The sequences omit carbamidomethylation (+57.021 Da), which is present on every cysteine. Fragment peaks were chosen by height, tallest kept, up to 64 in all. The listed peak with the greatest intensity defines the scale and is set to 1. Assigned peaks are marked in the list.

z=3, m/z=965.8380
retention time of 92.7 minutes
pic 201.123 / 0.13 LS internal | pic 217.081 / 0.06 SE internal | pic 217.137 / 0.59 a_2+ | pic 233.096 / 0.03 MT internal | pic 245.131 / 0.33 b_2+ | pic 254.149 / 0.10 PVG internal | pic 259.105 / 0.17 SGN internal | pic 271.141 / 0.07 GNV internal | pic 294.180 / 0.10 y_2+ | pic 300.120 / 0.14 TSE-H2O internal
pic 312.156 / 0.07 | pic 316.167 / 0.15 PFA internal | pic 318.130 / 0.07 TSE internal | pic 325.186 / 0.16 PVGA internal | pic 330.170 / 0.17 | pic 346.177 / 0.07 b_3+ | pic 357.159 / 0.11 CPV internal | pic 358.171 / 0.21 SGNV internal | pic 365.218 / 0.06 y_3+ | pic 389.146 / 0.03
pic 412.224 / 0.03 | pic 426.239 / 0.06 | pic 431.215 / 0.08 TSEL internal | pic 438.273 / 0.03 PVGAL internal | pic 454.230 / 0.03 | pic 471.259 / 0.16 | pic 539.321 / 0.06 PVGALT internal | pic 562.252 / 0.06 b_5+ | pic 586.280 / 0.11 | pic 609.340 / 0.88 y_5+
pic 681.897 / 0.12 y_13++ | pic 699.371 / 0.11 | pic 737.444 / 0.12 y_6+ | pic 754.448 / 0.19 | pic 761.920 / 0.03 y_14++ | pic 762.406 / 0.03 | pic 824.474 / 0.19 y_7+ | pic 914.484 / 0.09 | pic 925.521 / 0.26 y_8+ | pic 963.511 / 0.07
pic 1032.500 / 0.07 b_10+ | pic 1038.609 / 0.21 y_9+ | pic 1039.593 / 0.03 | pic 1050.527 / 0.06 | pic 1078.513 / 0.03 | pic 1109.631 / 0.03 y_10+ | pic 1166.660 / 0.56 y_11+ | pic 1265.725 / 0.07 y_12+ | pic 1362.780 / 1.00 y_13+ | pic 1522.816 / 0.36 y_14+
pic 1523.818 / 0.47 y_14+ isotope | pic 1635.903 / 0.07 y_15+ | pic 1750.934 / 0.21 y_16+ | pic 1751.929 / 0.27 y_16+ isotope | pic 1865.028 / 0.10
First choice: LMTSELSGNVIDICPVGALTSKPFAFK
Chance of being right: 99%
Next best: none in contention
Molecular formula: C130H211N31O39S2
Monoisotopic mass: 2894.4922 Da
Explained intensity: 85%
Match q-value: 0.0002
Measured neutral mass: 2894.492 Da
Residues whose order the peaks leave open: L1-M2, S4-E5, L6-V10, P23-F24, F26-K27

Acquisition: The biological source of the sample is Arabidopsis thaliana. The sample: strain: Col-0; material: roots; treatment: naphthyl acetic acid; dose: 5 µM; time: 3 days after treatment (17 days growth); medium: 0.3x Murashige and Skoog, 1% sucrose, liquid; extract: anti-GFP co-immunoprecipitation of crosslinked microsomes. For digestion, trypsin was used. The mass spectrometer used for acquisition was Q Exactive.